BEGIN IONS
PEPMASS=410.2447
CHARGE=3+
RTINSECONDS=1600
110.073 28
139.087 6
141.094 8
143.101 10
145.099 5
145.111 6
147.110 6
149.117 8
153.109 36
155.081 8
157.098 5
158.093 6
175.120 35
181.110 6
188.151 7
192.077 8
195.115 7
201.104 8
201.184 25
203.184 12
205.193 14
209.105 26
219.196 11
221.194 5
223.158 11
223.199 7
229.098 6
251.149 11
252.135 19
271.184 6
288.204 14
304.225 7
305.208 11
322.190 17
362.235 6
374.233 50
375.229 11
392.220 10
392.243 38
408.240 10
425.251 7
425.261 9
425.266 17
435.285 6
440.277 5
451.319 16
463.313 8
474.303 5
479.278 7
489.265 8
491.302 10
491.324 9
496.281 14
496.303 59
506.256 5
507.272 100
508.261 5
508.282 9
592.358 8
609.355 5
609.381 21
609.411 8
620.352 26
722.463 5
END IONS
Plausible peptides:
#1 [iTRAQ8plex]-SDLLAHLR (prob. 99%)
Modifications: an iTRAQ 8-plex tag on the N-terminus
Formula: C47[13C]7H93N16[15N]O15
Monoisotopic mass: 1227.7242 Da
Precursor error: -9.7 ppm
Matched intensity: 46%
Cleavages seen: 7 of 7
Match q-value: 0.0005
Protein: Collagen type VI alpha 3 chain (COL6A3, A0ABI7X184)
Observed mass: 1227.712 Da
Order not fixed by the main ion series: none
Interpreted peaks: 110.073 imm(H); 158.093 y1-NH3; 175.120 y1; 209.105 int. AH; 251.149 int. HL; 288.204 y2; 392.243 b1; 408.240 y3-NH3; 425.261 y3; 479.278 a2; 489.265 b2-H2O; 496.303 y4; 507.272 b2; 592.358 a3; 609.381 y5; 620.352 b3; 722.463 y6

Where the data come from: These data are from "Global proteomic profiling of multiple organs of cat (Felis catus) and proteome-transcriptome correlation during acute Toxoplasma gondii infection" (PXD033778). The sample is from Felis catus. Protease for the digest: trypsin. Acquisition instrument: TripleTOF 5600.